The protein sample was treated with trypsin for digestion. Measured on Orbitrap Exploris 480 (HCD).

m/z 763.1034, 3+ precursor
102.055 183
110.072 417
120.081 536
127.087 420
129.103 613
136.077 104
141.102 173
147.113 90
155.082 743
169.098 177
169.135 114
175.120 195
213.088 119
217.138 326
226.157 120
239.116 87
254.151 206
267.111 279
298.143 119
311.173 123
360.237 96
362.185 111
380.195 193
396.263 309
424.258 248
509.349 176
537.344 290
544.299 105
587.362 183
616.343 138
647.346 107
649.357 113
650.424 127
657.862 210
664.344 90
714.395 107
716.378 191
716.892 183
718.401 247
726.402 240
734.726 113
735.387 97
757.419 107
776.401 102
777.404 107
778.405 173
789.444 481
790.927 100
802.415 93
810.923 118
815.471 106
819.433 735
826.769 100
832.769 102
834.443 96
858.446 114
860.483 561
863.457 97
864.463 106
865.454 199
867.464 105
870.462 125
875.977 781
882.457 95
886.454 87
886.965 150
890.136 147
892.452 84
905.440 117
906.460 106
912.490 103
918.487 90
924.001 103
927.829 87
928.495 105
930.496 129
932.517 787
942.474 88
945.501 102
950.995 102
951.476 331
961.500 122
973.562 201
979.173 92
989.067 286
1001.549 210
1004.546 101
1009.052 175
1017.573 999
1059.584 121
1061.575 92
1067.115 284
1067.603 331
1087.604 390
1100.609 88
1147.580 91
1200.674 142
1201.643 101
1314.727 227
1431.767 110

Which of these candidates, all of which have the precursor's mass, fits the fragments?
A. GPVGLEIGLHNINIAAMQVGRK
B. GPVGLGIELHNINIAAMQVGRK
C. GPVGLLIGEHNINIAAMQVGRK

C, that is, GPVGLLIGEHNINIAAMQVGRK. Matching b and y ions: 22 for A, 22 for B and 27 for C.

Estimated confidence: 0.90
Peak identities: E immonium = 102.06 | H immonium = 110.07 | a2 = 127.09 | y1-H2O = 129.10 | y1 = 147.11 | b2 = 155.08 | a3 = 226.16 | internal EH-CO = 239.12 | b3 = 254.15 | internal EH = 267.11 | b4 = 311.17 | y3 = 360.24 | a5 = 396.26 | b5 = 424.26 | a6 = 509.35 | b6 = 537.34 | b11^2 = 544.30 | y5 = 587.36 | b13-NH3^2 = 649.36 | b7 = 650.42 | b13^2 = 657.86 | b14^2 = 714.40 | y6 = 718.40 | y13^2 = 726.40 | precursor-NH3^3 = 757.42 | y7 = 789.44 | y14^2 = 790.93 | y15-NH3^2 = 810.92 | y15^2 = 819.43 | y8 = 860.48 | y16-NH3^2 = 867.46 | y16^2 = 875.98 | y17-NH3^2 = 924.00 | y17^2 = 932.52 | b10 = 973.56 | y18^2 = 989.07 | y19-NH3^2 = 1009.05 | y19^2 = 1017.57 | y20^2 = 1067.12 | b11 = 1087.60 | b12 = 1200.67 | b13 = 1314.73